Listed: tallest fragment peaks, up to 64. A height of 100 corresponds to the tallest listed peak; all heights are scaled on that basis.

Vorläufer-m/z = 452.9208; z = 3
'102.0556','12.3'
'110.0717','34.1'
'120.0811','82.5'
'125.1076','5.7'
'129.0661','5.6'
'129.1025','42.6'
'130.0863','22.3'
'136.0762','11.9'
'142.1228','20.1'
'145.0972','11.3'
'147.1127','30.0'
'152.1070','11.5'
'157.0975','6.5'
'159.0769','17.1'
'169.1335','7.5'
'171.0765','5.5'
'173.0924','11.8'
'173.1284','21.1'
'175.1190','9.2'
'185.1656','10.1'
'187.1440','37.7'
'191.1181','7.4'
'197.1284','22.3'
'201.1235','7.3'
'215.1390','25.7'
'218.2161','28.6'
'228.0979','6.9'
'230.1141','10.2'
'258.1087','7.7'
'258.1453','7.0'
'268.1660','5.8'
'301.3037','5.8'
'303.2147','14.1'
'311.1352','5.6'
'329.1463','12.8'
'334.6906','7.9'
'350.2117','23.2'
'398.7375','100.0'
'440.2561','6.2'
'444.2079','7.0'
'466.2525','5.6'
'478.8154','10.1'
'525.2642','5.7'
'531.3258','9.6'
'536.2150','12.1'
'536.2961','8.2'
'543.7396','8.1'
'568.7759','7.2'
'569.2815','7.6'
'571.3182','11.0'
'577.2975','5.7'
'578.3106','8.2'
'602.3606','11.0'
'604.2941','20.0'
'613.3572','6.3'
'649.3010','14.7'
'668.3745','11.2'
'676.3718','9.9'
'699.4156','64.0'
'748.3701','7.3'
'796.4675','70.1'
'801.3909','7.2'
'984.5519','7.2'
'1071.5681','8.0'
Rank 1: LTASSTPPALDRK - 99%
PTMs: none | Theoretical neutral mass: 1355.7409 Da | Precursor error: -0.2 ppm | Backbone bonds with an ion: 9 of 12 | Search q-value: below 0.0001 | Precursor neutral mass: 1355.741 Da | Residues whose order the peaks leave open: L1-T2, S5-T6, L10-D11
Peak assignments:
'102.0556','12.3' = ?
'110.0717','34.1' = ?
'120.0811','82.5' = ?
'125.1076','5.7' = ?
'129.0661','5.6' = ?
'129.1025','42.6' = y1-H2O
'130.0863','22.3' = y1-NH3
'136.0762','11.9' = ?
'142.1228','20.1' = ?
'145.0972','11.3' = int TA-CO
'147.1127','30.0' = y1
'152.1070','11.5' = ?
'157.0975','6.5' = ?
'159.0769','17.1' = int AS
'169.1335','7.5' = ?
'171.0765','5.5' = ?
'173.0924','11.8' = int TA
'173.1284','21.1' = ?
'175.1190','9.2' = ?
'185.1656','10.1' = ?
'187.1440','37.7' = a2
'191.1181','7.4' = ?
'197.1284','22.3' = b2-H2O
'201.1235','7.3' = ?
'215.1390','25.7' = b2
'218.2161','28.6' = ?
'228.0979','6.9' = ?
'230.1141','10.2' = ?
'258.1087','7.7' = ?
'258.1453','7.0' = ?
'268.1660','5.8' = b3-H2O
'301.3037','5.8' = ?
'303.2147','14.1' = y2
'311.1352','5.6' = ?
'329.1463','12.8' = ?
'334.6906','7.9' = ?
'350.2117','23.2' = y6++
'398.7375','100.0' = y7++
'440.2561','6.2' = y8-H2O++
'444.2079','7.0' = ?
'466.2525','5.6' = ?
'478.8154','10.1' = ?
'525.2642','5.7' = ?
'531.3258','9.6' = y4
'536.2150','12.1' = ?
'536.2961','8.2' = y10++
'543.7396','8.1' = ?
'568.7759','7.2' = ?
'569.2815','7.6' = ?
'571.3182','11.0' = ?
'577.2975','5.7' = ?
'578.3106','8.2' = ?
'602.3606','11.0' = y5
'604.2941','20.0' = ?
'613.3572','6.3' = ?
'649.3010','14.7' = ?
'668.3745','11.2' = ?
'676.3718','9.9' = ?
'699.4156','64.0' = y6
'748.3701','7.3' = ?
'796.4675','70.1' = y7
'801.3909','7.2' = ?
'984.5519','7.2' = y9
'1071.5681','8.0' = ?

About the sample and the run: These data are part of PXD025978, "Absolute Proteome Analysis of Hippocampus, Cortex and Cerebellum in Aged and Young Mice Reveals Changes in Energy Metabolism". The sample analysed here came from Mus musculus. Sample conditions: strain: C57BL/10J; extract: SDS lysate, MED FASP LysC and trypsin digest. Digestion was done with trypsin. Spectra were recorded on Q Exactive HF using HCD fragmentation.